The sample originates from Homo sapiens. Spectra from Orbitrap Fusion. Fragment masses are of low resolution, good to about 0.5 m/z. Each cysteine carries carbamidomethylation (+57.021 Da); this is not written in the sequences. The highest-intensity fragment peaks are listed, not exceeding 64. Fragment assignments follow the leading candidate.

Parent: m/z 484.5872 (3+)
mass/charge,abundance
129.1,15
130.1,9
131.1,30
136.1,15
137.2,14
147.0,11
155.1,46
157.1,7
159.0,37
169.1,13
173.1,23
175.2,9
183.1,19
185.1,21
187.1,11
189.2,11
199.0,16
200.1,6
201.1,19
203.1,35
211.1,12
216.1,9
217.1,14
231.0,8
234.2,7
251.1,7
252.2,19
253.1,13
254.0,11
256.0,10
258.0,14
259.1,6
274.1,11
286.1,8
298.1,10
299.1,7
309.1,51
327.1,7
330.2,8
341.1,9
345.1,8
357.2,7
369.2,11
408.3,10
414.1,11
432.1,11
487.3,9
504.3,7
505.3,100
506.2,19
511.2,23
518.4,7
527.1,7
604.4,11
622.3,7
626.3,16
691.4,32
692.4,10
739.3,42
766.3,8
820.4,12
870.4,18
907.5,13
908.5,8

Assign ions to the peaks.
155.1	y1 +K(+8.01)
252.2	y2 +P
309.1	y3 +G
408.3	y4 +V
505.3	y5 +P
604.4	y6 +V
691.4	y7 +S
820.4	y8 +E
907.5	y9 +S
511.2	y10++ +I
159.0	b2 +SA
345.1	b4 +AD
432.1	b5 +S
234.2	y2-H2O
487.3	y5-H2O
327.1	b4-H2O
414.1	b5-H2O
527.1	b6-H2O
131.1	a2
506.2	y5 M+1
692.4	y7 M+1
908.5	y9 M+1

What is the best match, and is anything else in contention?
#1 SAADSISESVPVGPK(+8.01): 99%

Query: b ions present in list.
b2, b4 and b5.

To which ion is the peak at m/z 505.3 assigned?
The ion y5 gives the peak at m/z 505.3; it corresponds to the last 5 residues (PVGPK), charge 1+.